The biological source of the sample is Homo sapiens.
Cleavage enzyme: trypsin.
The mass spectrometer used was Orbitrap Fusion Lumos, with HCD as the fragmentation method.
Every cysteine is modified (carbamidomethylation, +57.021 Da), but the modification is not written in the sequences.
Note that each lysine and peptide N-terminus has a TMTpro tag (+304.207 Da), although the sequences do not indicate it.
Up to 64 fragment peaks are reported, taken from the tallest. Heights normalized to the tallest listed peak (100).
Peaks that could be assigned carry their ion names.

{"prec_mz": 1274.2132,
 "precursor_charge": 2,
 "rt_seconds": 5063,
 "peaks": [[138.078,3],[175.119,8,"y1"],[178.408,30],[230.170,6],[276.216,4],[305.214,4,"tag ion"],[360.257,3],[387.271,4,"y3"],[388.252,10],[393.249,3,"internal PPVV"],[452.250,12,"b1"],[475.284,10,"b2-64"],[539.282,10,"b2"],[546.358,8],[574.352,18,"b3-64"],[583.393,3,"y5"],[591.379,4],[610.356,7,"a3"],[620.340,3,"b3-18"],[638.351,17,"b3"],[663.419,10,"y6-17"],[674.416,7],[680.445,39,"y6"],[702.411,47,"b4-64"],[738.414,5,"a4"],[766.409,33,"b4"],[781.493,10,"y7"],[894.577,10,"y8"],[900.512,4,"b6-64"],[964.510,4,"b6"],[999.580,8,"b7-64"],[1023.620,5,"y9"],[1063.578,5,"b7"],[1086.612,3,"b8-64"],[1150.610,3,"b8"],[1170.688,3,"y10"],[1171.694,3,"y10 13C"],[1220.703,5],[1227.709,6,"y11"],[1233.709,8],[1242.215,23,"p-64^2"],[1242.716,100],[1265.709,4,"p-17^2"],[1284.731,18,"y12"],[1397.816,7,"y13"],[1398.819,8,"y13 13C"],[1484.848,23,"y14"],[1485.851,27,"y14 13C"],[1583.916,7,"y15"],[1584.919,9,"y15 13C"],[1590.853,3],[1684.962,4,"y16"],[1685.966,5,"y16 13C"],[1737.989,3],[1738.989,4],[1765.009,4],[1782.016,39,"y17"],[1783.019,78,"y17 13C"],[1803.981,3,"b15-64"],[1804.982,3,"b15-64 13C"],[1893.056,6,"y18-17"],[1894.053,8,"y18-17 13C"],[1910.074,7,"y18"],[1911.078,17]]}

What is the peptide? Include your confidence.
M(+15.99)SVQPTVSLGGFEITPPVVLR
Reliability: almost certain, 99%

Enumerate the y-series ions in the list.
y1, y3, y5, y6, y7, y8, y9, y10, y11, y12, y13, y14, y15, y16, y17 and y18.

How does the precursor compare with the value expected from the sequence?
The m/z should be 1274.2124 in theory, so the error is +0.6 ppm.

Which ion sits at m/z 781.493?
Ion y7 is the peak at m/z 781.493: the last 7 residues (TPPVVLR), charge 1+.

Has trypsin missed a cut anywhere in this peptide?
The peptide contains none.